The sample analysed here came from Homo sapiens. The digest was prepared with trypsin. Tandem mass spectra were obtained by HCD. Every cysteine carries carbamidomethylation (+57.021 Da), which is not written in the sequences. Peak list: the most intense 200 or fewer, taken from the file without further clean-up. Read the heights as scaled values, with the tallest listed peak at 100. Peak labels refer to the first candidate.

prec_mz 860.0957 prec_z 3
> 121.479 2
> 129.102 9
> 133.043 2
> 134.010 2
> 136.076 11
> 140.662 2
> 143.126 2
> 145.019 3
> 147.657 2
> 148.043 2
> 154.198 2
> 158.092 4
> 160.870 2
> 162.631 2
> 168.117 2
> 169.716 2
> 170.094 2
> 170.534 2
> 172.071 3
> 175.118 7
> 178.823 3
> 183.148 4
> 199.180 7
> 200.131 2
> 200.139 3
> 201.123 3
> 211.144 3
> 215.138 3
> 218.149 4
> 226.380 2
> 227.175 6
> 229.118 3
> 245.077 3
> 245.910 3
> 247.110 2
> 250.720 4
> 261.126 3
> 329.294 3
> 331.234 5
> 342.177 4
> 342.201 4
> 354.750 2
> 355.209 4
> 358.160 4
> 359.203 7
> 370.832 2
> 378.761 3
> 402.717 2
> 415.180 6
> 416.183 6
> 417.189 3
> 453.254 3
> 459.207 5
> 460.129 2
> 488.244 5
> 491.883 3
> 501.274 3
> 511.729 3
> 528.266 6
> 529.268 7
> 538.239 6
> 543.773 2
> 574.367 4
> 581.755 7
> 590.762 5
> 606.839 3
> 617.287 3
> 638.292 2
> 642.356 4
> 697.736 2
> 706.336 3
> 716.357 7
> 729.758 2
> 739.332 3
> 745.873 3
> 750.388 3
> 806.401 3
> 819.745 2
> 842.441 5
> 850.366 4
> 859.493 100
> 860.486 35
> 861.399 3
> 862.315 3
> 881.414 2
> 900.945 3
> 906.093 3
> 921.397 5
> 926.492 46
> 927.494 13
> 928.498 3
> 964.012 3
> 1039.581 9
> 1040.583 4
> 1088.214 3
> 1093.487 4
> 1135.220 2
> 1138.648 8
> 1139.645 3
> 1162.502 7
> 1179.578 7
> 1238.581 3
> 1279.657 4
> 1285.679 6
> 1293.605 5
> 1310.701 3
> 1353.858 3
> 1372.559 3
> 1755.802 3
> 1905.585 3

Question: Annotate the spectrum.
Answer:
175.118 → y1
359.203 → y3
488.244 → y4
617.287 → y5
716.357 → y6
926.492 → y8
1039.581 → y9
1138.648 → y10
1285.679 → y11
850.366 → b7
921.397 → b8
511.729 → b9^2
1093.487 → b10
590.762 → b11^2
1293.605 → b12
158.092 → y1-NH3
342.177 → y3-NH3
229.118 → b4-H2O^2
538.239 → b10-H2O^2
1162.502 → b11-H2O
581.755 → b11-H2O^2
638.292 → b12-H2O^2
342.201 → int LVE
358.160 → int VEE
133.043 → Imm-C(cam)
927.494 → y8 isotope
928.498 → y8 2nd isotope
1040.583 → y9 isotope
1139.645 → y10 isotope

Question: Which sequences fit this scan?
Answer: NFRGQCSATASLM[Oxidation]VLPLVEEPSR
Conf.: 0.99
Alternative assignments: none

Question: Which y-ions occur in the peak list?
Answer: y1, y3, y4, y5, y6, y8, y9, y10 and y11.